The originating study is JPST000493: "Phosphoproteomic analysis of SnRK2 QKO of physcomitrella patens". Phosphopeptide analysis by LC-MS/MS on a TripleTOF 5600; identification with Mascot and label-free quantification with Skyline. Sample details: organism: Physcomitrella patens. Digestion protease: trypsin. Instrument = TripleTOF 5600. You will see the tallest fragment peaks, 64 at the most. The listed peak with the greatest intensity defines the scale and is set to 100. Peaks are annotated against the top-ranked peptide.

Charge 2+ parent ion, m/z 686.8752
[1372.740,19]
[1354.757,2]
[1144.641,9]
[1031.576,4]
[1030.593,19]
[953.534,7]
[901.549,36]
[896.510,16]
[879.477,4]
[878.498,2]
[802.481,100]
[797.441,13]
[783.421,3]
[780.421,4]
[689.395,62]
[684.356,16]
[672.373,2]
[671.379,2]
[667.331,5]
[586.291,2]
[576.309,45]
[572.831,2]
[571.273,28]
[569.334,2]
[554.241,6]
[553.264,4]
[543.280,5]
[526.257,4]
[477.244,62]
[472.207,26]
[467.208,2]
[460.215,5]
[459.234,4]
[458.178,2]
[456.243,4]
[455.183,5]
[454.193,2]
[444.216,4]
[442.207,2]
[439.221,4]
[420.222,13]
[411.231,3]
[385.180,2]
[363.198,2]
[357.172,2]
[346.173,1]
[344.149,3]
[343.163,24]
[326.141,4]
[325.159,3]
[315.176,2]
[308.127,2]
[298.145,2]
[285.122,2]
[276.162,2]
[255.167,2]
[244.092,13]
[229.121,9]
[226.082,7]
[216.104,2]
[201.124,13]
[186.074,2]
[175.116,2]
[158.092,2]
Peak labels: y1 +R 175.116, y2 +T 276.162, y3 +S 363.198, y4 +G 420.222, y5 +G 477.244, y6 +V 576.309, y7 +L 689.395, y8 +I 802.481, y9 +V 901.549, y10 +E 1030.593, y11 +N 1144.641, y11 2+ 572.831, b2 +DL 229.121, b3 +N 343.163, b4 +E 472.207, b5 +V 571.273, b6 +I 684.356, b7 +L 797.441, b8 +V 896.510, b9 +G 953.534, y1-NH3 158.092, y3-NH3 346.173, y5-H2O 459.234, y5-NH3 460.215, y7-H2O 671.379, y7-NH3 672.373, b3-NH3 326.141, b4-H2O 454.193, b4-NH3 455.183, b5-H2O 553.264, b5-NH3 554.241, b6-NH3 667.331, b7-NH3 780.421, b8-H2O 878.498, b8-NH3 879.477, a2 201.124, a5 543.280, p 1372.740, NE-H2O internal 226.082, NE internal 244.092, LNEV internal 456.243
Likeliest peptide: DLNEVILVGGSTR
Match probability: 99%
Close rivals: nothing close
Mods: none
Chemical formula: C58H101N17O21
Calculated mass: 1371.7358 Da
Explained intensity: 91%
Bonds covered: 11 of 12
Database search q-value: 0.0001
Measured neutral mass: 1371.736 Da
Stretches of unproven order: D1-L2